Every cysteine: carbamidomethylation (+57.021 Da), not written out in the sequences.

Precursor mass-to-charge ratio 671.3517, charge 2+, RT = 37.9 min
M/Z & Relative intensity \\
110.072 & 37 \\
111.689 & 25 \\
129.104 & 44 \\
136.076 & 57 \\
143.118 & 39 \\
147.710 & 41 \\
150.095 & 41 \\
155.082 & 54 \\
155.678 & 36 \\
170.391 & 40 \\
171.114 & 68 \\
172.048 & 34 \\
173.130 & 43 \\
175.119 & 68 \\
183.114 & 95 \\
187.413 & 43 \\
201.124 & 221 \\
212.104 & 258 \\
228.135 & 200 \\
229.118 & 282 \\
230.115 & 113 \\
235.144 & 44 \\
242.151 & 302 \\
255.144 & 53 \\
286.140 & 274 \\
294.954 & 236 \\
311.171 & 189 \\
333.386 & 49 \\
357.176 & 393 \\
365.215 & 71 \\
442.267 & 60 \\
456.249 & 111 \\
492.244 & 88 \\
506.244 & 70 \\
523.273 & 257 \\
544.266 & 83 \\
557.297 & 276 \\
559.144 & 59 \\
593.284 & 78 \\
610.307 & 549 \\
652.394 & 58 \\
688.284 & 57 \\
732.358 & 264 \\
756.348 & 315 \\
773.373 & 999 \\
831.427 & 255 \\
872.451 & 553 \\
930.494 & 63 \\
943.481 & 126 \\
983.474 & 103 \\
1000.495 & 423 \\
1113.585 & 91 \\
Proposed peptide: IDIGAVYSHRPN [almost certain, 99%]
Modified residues: none | Molecular formula: C59H92N18O18 | Share of listed intensity explained: 75% | Bond coverage: 8 of 11 | Species: Homo sapiens | Order not shown by the fragments: I1-D2, H9-R10, P11-N12
Fragment matches: {"Imm-H": 110.072, "Imm-Y": 136.076, "internal IG-CO": 143.118, "internal IG": 171.114, "a2": 201.124, "y2-H2O": 212.104, "internal GAV": 228.135, "b2": 229.118, "y2": 230.115, "internal IGA": 242.151, "internal DIG": 286.140, "internal DIGA": 357.176, "y9-NH3++": 492.244, "y4-NH3": 506.244, "y4": 523.273, "internal YSHR": 544.266, "y10++": 557.297, "y5-NH3": 593.284, "y5": 610.307, "y6-NH3": 756.348, "y6": 773.373, "y7": 872.451, "y8": 943.481, "y9-NH3": 983.474, "y9": 1000.495, "y10": 1113.585}

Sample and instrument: Taxon: Homo sapiens. Fragment ions were generated by HCD.